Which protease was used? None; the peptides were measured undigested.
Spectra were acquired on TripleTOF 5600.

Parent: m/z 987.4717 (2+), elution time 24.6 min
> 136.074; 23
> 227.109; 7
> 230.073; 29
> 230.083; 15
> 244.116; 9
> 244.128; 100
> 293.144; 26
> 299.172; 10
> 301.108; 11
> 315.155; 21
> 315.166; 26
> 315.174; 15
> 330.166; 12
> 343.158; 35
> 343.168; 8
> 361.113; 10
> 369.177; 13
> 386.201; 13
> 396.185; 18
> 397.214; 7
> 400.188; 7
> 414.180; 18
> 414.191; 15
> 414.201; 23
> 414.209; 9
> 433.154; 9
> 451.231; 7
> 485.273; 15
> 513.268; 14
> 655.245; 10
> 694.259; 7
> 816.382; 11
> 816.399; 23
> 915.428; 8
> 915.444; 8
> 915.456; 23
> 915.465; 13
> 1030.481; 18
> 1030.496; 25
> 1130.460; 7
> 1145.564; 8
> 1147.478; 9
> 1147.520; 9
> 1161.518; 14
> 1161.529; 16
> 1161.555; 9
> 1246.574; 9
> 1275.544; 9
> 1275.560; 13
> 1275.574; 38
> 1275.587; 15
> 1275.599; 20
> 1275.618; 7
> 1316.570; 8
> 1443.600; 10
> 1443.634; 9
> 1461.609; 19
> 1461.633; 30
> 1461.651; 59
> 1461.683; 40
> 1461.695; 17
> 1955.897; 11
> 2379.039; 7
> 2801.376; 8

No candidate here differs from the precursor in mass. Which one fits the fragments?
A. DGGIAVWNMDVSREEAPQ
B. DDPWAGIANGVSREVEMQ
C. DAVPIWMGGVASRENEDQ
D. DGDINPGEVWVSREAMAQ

Chosen: A (DGGIAVWNMDVSREEAPQ). How many b and y ions match? 12 for A, 0 for B, 1 for C and 0 for D.

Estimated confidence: high
Fragment assignments: 244.128: y2, 315.166: y3, 816.382: y7, 915.456: y8, 1030.481: y9, 1161.518: y10, 1275.560: y11, 1461.651: y12, 230.073: b3, 343.158: b4, 414.201: b5, 513.268: b6, 1443.634: y12-H2O, 396.185: b5-H2O, 386.201: a5, 485.273: a6, 299.172: GGIA internal, 361.113: NMD internal